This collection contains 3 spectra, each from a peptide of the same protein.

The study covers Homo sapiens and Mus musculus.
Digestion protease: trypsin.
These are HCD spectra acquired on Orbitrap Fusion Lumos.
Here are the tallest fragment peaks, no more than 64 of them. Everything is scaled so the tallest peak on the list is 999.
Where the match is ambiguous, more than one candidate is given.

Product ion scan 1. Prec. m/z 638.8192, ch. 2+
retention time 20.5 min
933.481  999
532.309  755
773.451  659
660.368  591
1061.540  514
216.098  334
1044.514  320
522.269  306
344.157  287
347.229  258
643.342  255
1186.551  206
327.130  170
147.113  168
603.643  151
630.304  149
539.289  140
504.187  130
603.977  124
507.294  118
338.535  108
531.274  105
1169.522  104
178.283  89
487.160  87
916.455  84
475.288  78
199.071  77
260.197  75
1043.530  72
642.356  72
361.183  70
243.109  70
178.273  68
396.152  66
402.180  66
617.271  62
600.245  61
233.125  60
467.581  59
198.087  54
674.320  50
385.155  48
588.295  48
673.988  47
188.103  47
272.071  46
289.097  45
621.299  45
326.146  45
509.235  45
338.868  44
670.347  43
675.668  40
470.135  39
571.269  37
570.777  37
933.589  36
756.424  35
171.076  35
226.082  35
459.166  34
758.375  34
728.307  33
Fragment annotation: {"y1 +K": 147.11, "y2 +L": 260.20, "y3 +S": 347.23, "y4 +Q": 475.29, "y5 +G": 532.31, "y6 +Q": 660.37, "y7 +L": 773.45, "y8 +C[+57.0215]": 933.48, "y9 +Q": 1061.54, "y9^2": 531.27, "y10^2 +N": 588.30, "b2 +TN": 216.10, "b3 +Q": 344.16, "b4 +C[+57.0215]": 504.19, "b5 +L": 617.27, "y6-H2O": 642.36, "y6-NH3": 643.34, "y7-NH3": 756.42, "y8-NH3": 916.46, "y9-H2O": 1043.53, "y9-NH3": 1044.51, "y9-H2O^2": 522.27, "b2-H2O": 198.09, "b2-NH3": 199.07, "b3-H2O": 326.15, "b3-NH3": 327.13, "b4-NH3": 487.16, "b5-NH3": 600.25, "b6-NH3": 728.31, "a2": 188.10, "parent-NH3^2": 630.30, "int. NQ": 243.11, "int. QC[+57.0215]": 289.10, "int. QC[+57.0215]L": 402.18}
Proposed peptide: TNQC[+57.0215]LQGQSLK
Chance of being right: 99%

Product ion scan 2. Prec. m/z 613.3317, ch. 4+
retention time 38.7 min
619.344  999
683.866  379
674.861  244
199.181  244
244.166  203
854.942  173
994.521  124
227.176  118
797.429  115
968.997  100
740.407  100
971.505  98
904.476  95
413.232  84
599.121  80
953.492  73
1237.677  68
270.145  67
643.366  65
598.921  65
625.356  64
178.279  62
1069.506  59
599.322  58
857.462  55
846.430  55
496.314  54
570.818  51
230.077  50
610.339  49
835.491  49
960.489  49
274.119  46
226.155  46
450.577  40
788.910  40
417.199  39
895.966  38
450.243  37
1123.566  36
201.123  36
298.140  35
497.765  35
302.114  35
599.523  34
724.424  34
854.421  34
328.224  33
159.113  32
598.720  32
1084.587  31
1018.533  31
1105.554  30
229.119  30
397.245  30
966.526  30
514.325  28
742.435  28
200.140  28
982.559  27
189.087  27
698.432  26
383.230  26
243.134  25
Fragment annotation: {"y2 +PK": 244.17, "y6": 698.43, "y7 +H": 835.49, "y8 +F": 982.56, "y10^2 +SA": 570.82, "y11 +P": 1237.68, "y11^2": 619.34, "y11^3": 413.23, "y12^2 +E": 683.87, "y13^2 +I": 740.41, "y14^2 +N": 797.43, "y15^2 +D": 854.94, "y16^2 +V": 904.48, "y17^2 +E": 969.00, "y18^2 +V": 1018.53, "b2 +LL": 227.18, "b3 +T": 328.22, "b5 +SV": 514.33, "b6 +E": 643.37, "b7 +V": 742.44, "b8 +D": 857.46, "b9 +N": 971.51, "b10 +I": 1084.59, "y2-H2O": 226.16, "y11-H2O^2": 610.34, "y12-H2O^2": 674.86, "y14-NH3^2": 788.91, "y15-NH3^2": 846.43, "y16-NH3^2": 895.97, "y17-NH3^2": 960.49, "b4-H2O": 397.25, "b5-H2O": 496.31, "b6-H2O": 625.36, "b7-H2O": 724.42, "b9-H2O": 953.49, "a2": 199.18, "int. TS": 189.09, "int. VE-CO": 201.12, "int. VE": 229.12, "int. DN": 230.08, "int. IE": 243.13, "int. TSVE": 417.20}
Proposed peptide: LLTSVEVDNIEPSAFHRQGLPK
Chance of being right: 99%

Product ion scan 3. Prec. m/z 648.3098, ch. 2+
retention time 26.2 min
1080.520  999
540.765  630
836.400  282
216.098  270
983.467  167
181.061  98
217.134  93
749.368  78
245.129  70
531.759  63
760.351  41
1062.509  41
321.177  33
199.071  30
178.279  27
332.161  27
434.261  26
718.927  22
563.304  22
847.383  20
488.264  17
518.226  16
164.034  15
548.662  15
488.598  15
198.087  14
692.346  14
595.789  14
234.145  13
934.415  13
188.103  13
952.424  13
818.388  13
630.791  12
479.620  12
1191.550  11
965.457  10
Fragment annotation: {"y2 +SK": 234.15, "y3 +S": 321.18, "y4 +I": 434.26, "y5 +E": 563.30, "y6 +E": 692.35, "y7 +G": 749.37, "y8 +S": 836.40, "y9 +F": 983.47, "y10 +P": 1080.52, "y10^2": 540.77, "b2 +SQ": 216.10, "y8-H2O": 818.39, "y9-H2O": 965.46, "y10-H2O": 1062.51, "y10-H2O^2": 531.76, "y11-NH3": 1191.55, "y11-H2O^2": 595.79, "b2-H2O": 198.09, "b2-NH3": 199.07, "a2": 188.10, "int. PF-CO": 217.13, "int. PF": 245.13, "int. PFS": 332.16, "int. PFSGE": 518.23}
Proposed peptide: SQPFSGEEISSK
Chance of being right: 99%

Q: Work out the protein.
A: Ubiquitin carboxyl-terminal hydrolase 54 (USP54, Q70EL1, Homo sapiens).